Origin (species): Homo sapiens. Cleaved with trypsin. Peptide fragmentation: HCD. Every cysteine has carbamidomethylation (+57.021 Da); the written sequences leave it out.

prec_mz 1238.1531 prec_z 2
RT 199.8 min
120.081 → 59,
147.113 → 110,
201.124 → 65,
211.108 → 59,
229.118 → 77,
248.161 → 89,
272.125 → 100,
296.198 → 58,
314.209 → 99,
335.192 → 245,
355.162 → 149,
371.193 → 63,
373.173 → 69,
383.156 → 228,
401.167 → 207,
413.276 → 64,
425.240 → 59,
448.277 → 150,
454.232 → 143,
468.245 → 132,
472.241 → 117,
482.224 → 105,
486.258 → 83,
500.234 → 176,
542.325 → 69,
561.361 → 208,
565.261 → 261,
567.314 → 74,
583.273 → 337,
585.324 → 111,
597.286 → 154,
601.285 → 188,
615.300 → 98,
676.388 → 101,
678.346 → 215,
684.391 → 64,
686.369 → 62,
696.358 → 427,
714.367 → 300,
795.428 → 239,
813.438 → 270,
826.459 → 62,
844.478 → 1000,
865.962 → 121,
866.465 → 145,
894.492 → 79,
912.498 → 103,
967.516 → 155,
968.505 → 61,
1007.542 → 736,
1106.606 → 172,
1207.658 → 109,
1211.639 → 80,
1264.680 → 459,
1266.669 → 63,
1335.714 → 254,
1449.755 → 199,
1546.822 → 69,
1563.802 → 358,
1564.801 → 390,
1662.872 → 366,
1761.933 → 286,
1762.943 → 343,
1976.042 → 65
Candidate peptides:
* EVGDVTIVVNNAGTVYPADLLSTK	confident, 99%
Mods: none | Chemical formula: C109H179N27O38 | Theoretical neutral mass: 2474.2904 Da | Share of listed intensity explained: 79% | Bonds covered: 20 of 23 | From protein: 17-beta-hydroxysteroid dehydrogenase 13 (HSD17B13, Q7Z5P4) | Residues: 110-133 | Residues whose order the peaks leave open: E1-V2, G3-D4, P17-A18
Fragment annotation:
844.48  y8
1007.54  y9
1264.68  y12
696.36  b7-H2O
1564.80  y15 isotope
1662.87  y16
1563.80  y15
1762.94  y17 isotope
583.27  b6-H2O
714.37  b7
1761.93  y17
813.44  b8
1335.71  y13
335.19  y3
795.43  b8-H2O
383.16  b4-H2O
561.36  y5
401.17  b4
1449.76  y14
601.29  b6
500.23  b5
1106.61  y10
448.28  y4
472.24  a5
147.11  y1
1207.66  y11
482.22  b5-H2O
912.50  b9
676.39  y6
272.13  int(VGD)
314.21  int(VTI)
248.16  y2
1211.64  b12
894.49  b9-H2O
229.12  b2
373.17  a4
201.12  a2
413.28  int(VTIV)
371.19  int(VGDV)
686.37  a7
211.11  b2-H2O
296.20  int(VTI-H2O)